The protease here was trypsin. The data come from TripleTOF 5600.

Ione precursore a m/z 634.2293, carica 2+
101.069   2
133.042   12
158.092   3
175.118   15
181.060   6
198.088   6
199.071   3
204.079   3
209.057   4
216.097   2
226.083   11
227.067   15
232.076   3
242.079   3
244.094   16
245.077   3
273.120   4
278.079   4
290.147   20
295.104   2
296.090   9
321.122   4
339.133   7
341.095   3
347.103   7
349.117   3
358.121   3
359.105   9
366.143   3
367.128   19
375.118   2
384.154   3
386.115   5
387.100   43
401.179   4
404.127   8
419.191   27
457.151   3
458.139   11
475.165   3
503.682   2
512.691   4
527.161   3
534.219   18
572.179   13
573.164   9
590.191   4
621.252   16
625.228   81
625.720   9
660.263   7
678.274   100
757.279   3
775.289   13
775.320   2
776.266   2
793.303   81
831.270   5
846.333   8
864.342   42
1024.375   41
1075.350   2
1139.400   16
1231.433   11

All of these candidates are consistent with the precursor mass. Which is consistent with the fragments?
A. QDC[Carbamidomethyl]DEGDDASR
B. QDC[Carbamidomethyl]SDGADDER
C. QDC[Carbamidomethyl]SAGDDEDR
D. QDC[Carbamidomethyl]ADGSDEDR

It is D, QDC[Carbamidomethyl]ADGSDEDR. Series b and y, matched ions: 7 for A, 9 for B, 10 for C and 15 for D.

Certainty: near certain, 99%
Labelled peaks: y1 (175.118); y2 (290.147); y3 (419.191); y4 (534.219); y5 (621.252); y6 (678.274); y7 (793.303); y8 (864.342); y9 (1024.375); y9++ (512.691); y10 (1139.400); b2 (244.094); b3 (404.127); b4 (475.165); b5 (590.191); y1-NH3 (158.092); y2-NH3 (273.120); y3-H2O (401.179); y6-H2O (660.263); y7-H2O (775.289); y7-NH3 (776.266); y8-H2O (846.333); y9-H2O++ (503.682); b2-H2O (226.083); b2-NH3 (227.067); b3-H2O (386.115); b3-NH3 (387.100); b4-H2O (457.151); b4-NH3 (458.139); b5-H2O (572.179); b5-NH3 (573.164); b8-H2O (831.270); a1 (101.069); a2 (216.097); p-H2O++ (625.228); p-NH3++ (625.720); int(C[Carbamidomethyl]A) (232.076); int(DE) (245.077); int(DC[Carbamidomethyl]A) (347.103); int(DGSD) (375.118); immonium C(cam) (133.042)